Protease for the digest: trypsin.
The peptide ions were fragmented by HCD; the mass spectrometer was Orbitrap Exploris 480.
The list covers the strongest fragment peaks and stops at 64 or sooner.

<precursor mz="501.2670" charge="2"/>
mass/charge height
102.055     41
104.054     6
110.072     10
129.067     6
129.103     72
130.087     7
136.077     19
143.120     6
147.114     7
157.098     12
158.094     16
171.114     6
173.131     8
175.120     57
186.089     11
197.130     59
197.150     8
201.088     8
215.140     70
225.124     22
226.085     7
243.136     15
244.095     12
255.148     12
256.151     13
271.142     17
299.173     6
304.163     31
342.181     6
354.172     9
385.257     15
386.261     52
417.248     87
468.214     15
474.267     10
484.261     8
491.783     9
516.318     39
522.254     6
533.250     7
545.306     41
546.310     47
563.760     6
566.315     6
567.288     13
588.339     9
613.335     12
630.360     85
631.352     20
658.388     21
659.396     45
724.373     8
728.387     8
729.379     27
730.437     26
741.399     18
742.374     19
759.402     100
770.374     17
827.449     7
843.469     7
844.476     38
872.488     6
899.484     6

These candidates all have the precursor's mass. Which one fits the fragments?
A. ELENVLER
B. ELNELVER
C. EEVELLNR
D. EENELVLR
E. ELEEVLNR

(A)

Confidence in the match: high, 99%
Interpreted peaks:
759.402 y6
417.248 y3
630.360 y5
215.140 a2
175.120 y1
102.055 a1
516.318 y4
304.163 y2
225.124 b2-H2O
742.374 y6-NH3
741.399 y6-H2O
158.094 y1-NH3
468.214 b4-H2O
243.136 b2
613.335 y5-NH3
244.095 EN internal
226.085 EN-H2O internal
872.488 y7
Likely also present: GVNALAEAVR (2+), giving b2 157.098, b3 271.142, b4 342.181, y4 474.267, y5 545.306, y6 658.388, y8 843.469